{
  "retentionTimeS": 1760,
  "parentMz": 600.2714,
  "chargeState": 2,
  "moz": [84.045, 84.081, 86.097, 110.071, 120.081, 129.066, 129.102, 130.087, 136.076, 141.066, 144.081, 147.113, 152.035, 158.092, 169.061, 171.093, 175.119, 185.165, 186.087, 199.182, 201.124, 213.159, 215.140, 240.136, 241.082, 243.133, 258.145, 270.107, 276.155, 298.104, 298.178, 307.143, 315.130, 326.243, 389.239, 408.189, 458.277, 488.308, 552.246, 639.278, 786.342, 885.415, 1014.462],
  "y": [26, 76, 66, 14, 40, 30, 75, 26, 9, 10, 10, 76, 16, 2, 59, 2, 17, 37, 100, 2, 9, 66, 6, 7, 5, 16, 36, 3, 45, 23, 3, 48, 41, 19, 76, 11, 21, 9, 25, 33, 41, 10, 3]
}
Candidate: GEQVFSGSTC[Carbamidomethyl]K
ID confidence: favoured, 70%
Close rivals: GQEVFSGSTC[Carbamidomethyl]K - outside chance, 30%
Two adjacent residues could be the other way round.
Observed mass: 1198.528 Da
Ions assigned (first sequence): 84.08 immonium K-NH3, 147.11 y1+, 129.10 y1-H2O+, 169.06 b2-H2O+, 307.14 y2+, 315.13 b3+, 786.34 y7+, 120.08 immonium F, 639.28 y6+, 130.09 y1-NH3+, 84.05 immonium E-H2O, 552.25 y5+, 298.10 b3-NH3+, 408.19 y3+, 885.42 y8+

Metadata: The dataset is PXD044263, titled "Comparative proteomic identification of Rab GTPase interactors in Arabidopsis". This one is from Arabidopsis thaliana. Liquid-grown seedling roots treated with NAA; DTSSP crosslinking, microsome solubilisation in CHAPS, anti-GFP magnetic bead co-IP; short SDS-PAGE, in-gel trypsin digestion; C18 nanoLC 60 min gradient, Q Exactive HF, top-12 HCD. Sample details: strain: Col-0; material: roots; treatment: naphthyl acetic acid; dose: 5 µM; time: 3 days after treatment (17 days growth); medium: 0.3x Murashige and Skoog, 1% sucrose, liquid; extract: anti-GFP co-immunoprecipitation of crosslinked microsomes. Cleaved with trypsin.